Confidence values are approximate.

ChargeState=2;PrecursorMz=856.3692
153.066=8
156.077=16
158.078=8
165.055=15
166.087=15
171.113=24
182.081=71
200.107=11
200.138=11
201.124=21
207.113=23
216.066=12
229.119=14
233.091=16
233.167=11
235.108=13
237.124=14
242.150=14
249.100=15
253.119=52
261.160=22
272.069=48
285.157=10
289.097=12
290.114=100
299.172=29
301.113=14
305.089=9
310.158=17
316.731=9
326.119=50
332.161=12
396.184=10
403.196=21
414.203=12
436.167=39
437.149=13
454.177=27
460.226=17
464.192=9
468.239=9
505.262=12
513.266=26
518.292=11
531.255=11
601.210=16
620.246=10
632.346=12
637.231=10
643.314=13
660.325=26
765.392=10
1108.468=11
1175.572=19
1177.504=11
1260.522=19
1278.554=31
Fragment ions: 182.081 [y1 +Y], 253.119 [y2 +A], 229.119 [b2 +VE], 513.266 [b5 +GNL], 660.325 [b6 +F], 1108.468 [b11], 235.108 [y2-H2O], 643.314 [b6-NH3], 1177.504 [b12-H2O], 1278.554 [b13-H2O], 201.124 [a2], 285.157 [internal GNL], 301.113 [internal EGN], 305.089 [internal SC[Carbamidomethyl]G]
ID: VEGNLFSC[Carbamidomethyl]GSGSTYAY [0.90]
PTMs: carbamidomethylation on C8
Mass error: +2.5 ppm
Intensity explained: 29%
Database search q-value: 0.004
Observed mass: 1710.724 Da
Cleavage: one end was not made by the enzyme

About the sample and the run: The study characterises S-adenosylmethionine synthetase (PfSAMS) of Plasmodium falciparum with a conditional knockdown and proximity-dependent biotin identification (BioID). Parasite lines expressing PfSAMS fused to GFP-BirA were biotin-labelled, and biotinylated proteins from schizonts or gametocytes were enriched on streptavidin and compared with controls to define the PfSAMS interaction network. Digestion protease: trypsin. The fragments were produced by HCD.